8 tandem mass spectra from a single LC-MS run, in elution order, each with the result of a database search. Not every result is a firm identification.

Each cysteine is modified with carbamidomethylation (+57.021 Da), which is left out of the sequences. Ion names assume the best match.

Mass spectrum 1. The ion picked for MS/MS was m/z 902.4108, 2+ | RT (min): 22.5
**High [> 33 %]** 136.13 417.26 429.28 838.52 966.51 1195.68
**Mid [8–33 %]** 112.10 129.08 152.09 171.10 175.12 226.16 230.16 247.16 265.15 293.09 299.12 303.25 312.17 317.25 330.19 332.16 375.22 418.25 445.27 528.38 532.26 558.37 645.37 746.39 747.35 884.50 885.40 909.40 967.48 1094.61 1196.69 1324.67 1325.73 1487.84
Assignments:
- b(7), 838.52
- y(9), 966.51
- y(11), 1195.68
- y(4), 417.26
- immonium Y, 136.13
- y(7), 746.39
- b(3)-H2O, 299.12
- b(2)-H2O, 171.10
- y(3), 303.25
- y(10), 1094.61
- y(12), 1324.67
- y(9) M+1, 967.48
- y(11) M+1, 1196.69
- y(1), 175.12
- y(5), 532.26
- b(3), 317.25
- y(8), 909.40
- y(6), 645.37
- y(13), 1487.84
- y(12) M+1, 1325.73
- y(7) M+1, 747.35
Ranking:
* STQYETQGYTIN[Deamidated]NAGR (55%)
* STQYETQGYTINN[Deamidated]AGR (45%)

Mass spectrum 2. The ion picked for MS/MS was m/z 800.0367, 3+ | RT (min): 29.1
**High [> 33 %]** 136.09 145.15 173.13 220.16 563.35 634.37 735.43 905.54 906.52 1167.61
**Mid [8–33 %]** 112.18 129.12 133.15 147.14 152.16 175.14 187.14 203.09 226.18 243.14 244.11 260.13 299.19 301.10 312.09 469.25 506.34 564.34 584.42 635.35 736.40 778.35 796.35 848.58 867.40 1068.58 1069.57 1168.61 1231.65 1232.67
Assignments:
- immonium Y, 136.09
- y(7), 735.43
- y(9), 905.54
- a(2), 145.15
- y(5), 563.35
- b(2), 173.13
- y(6), 634.37
- b(11), 1167.61
- y(9) M+1, 906.52
- y(1), 175.14
- y(10), 1068.58
- y(4), 506.34
- b(11) M+1, 1168.61
- y(7) M+1, 736.40
- y(10) M+1, 1069.57
- y(8), 848.58
- b(3)-NH3, 243.14
- b(3), 260.13
- b(8)-H2O, 778.35
- y(11), 1231.65
- y(5) M+1, 564.34
- b(11)++, 584.42
- y(6) M+1, 635.35
- y(11) M+1, 1232.67
- b(8), 796.35
Ranking:
* TASSGDYNKN[Deamidated]QYYGITAGPAYR (35%)
* TASSGDYN[Deamidated]KNQYYGITAGPAYR (30%)
* TASSGDYNKNQ[Deamidated]YYGITAGPAYR (20%)

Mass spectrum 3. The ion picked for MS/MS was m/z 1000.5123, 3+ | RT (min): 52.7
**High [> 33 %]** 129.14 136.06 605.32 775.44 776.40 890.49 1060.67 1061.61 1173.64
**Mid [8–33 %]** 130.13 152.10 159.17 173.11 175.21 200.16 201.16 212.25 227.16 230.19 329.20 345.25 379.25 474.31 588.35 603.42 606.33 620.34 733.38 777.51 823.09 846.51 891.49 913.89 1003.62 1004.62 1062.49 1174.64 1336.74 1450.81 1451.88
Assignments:
- y(7), 775.44
- y(5), 605.32
- y(10), 1060.67
- y(10) M+1, 1061.61
- immonium Y, 136.06
- y(7) M+1, 776.40
- y(8), 890.49
- y(11), 1173.64
- y(5) M+1, 606.33
- y(11) M+1, 1174.64
- y(3), 379.25
- y(8) M+1, 891.49
- b(3), 329.20
- y(1), 175.21
- y(12), 1336.74
- y(5)-NH3, 588.35
- b(6), 733.38
- y(9), 1003.62
- b(14)-H2O++, 823.09
- b(5), 620.34
- b(7), 846.51
- b(15)++, 913.89
- y(13), 1450.81
- y(9) M+1, 1004.62
- b(2), 200.16
Ranking:
* KAEQYLLENETTKNYLGIDGIPEFGR picked at isotope +1 (70%)
* KAEQYLLENETTKN[Deamidated]YLGIDGIPEFGR (10%)

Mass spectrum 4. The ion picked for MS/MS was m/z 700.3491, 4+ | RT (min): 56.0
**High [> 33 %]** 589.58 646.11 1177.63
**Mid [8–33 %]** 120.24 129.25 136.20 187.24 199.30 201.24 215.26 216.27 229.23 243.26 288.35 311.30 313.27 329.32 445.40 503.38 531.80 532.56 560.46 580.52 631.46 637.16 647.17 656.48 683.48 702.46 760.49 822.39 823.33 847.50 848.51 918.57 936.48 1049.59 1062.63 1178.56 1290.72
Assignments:
- y(13)++, 646.11
- y(12)++, 589.58
- y(12) or b(21)++, 1177.63
- a(2), 215.26
- y(8), 847.50
- immonium Y, 136.20
- y(4), 445.40
- y(1)-H2O, 129.25
- y(6), 631.46
- y(11)++, 531.80
- y(9), 918.57
- y(5), 560.46
- b(7), 936.48
- y(13), 1290.72
- y(7), 760.49
- y(12)-H2O++, 580.52
- y(10)++, 503.38
- b(2), 243.26
- y(8) M+1, 848.51
- y(11), 1062.63
- b(8), 1049.59
- y(14)++, 702.46
Ranking:
* IEKDWYTLMNTIIN[Deamidated]GSASEADAARK (99%)
Calculated mass: 2797.3593 Da

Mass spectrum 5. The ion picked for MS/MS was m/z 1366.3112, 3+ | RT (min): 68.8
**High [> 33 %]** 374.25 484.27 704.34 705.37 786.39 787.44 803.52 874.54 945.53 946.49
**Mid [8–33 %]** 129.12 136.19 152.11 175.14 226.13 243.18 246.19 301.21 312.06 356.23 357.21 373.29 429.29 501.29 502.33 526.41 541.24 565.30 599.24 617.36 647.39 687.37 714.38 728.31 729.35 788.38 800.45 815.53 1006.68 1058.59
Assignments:
- y(7), 704.34
- y(10), 945.53
- y(9), 874.54
- y(8), 803.52
- y(3), 374.25
- b(4)-H2O, 484.27
- y(7) M+1, 705.37
- y(10) M+1, 946.49
- y(1)-H2O, 129.12
- y(3)-NH3, 357.21
- b(4), 502.33
- b(5)-H2O, 599.24
- b(3)-NH3 or y(3)-H2O, 356.23
- y(11), 1058.59
- b(6)-H2O, 728.31
- b(3), 373.29
- y(6), 647.39
- immonium Y, 136.19
- y(2)-NH3, 243.18
- b(5), 617.36
- y(7)-NH3, 687.37
Ranking:
* EDKEDEIVTEEANSNTEEGLNQLATNYIAAVGGTDNLK picked at isotope +2 (45%)
* EDKEDEIVTEEANSNTEEGLN[Deamidated]QLATNYIAAVGGTDNLK picked at isotope +1 (10%)
* EDKEDEIVTEEANSN[Deamidated]TEEGLNQLATNYIAAVGGTDNLK picked at isotope +1 (10%)
* EDKEDEIVTEEAN[Deamidated]SNTEEGLNQLATNYIAAVGGTDNLK picked at isotope +1 (10%)

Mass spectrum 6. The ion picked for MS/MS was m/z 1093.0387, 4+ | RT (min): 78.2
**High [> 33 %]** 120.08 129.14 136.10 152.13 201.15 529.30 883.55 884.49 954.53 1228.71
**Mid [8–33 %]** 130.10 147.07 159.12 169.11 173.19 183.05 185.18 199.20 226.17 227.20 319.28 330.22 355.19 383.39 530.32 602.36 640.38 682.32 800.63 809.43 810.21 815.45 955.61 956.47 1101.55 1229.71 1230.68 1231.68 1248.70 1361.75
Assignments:
- immonium Y, 136.10
- y(5), 529.30
- y(8), 883.55
- y(1)-H2O, 129.14
- immonium F, 120.08
- b(2), 201.15
- y(9), 954.53
- y(8) M+1, 884.49
- y(5) M+1, 530.32
- y(3), 319.28
- a(2), 173.19
- y(9) M+1, 955.61
- b(13)-H2O++ or b(7), 800.63
- b(11), 1361.75
- b(10), 1248.70
- y(6)-NH3, 640.38
- y(1), 147.07
- b(13)++, 809.43
Ranking:
* EAYFAAFREYLKQAYGQALAMYHGQTYQIAPEQPLGDK picked at isotope +2 (85%)
Calculated mass: 4366.1157 Da

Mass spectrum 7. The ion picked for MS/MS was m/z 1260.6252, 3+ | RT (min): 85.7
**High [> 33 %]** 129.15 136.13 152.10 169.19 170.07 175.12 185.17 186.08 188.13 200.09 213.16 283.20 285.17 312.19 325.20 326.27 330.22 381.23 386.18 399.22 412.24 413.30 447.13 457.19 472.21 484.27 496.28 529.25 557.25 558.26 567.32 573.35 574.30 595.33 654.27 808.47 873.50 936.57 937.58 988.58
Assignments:
- immonium Y, 136.13
- y(1)-H2O, 129.15
- y(8), 808.47
- y(9), 936.57
Ranking:
* GMNTAVGDEGGYAPNLGSNAEALAVIAEAVKAAGYELGK picked at isotope +1 (50%)
* GMNTAVGDEGGYAPNLGSN[Deamidated]AEALAVIAEAVKAAGYELGK (5%)

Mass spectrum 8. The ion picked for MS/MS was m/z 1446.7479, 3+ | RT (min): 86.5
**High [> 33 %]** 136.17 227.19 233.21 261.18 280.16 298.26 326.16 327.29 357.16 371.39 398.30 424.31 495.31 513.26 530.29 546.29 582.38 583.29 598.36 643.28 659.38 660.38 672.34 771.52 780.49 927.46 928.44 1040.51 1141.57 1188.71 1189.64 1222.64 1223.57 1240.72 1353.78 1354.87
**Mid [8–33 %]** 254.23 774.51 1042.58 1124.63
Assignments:
- y(11), 1188.71
- b(12), 1353.78
- b(7), 780.49
- b(8), 927.46
- b(11)-H2O, 1222.64
- b(12) M+1, 1354.87
- b(3)-H2O, 326.16
- b(11), 1240.72
- y(11) M+1, 1189.64
- y(6), 659.38
- b(9), 1040.51
- b(10), 1141.57
- y(5), 546.29
- b(6), 643.28
- b(8) M+1, 928.44
- b(11)-H2O M+1, 1223.57
- immonium Y, 136.17
- y(7), 774.51
Ranking:
* IDDAEVHFLTVIPSLPYYASLGLAYSAELPAMDDLKAEAK picked at isotope +1 (90%)
Calculated mass: 4336.1865 Da

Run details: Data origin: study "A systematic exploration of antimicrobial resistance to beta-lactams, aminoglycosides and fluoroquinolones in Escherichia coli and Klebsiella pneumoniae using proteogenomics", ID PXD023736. The sample was sourced from Escherichia coli. Overnight Mueller-Hinton II broth cultures pelleted; lysis in deoxycholate buffer with heat and sonication, reduction, alkylation, acetone precipitation, trypsin digestion; nano-LC C18 90-min gradient, Orbitrap Fusion Lumos DDA, HCD with ion trap MS/MS. Sample details: material: cell pellet; medium: Mueller-Hinton II broth; time: overnight culture. The proteins underwent trypsin digestion. Data were collected with HCD fragmentation on Orbitrap Fusion Lumos. Expect fragment mass errors of up to 0.5 m/z.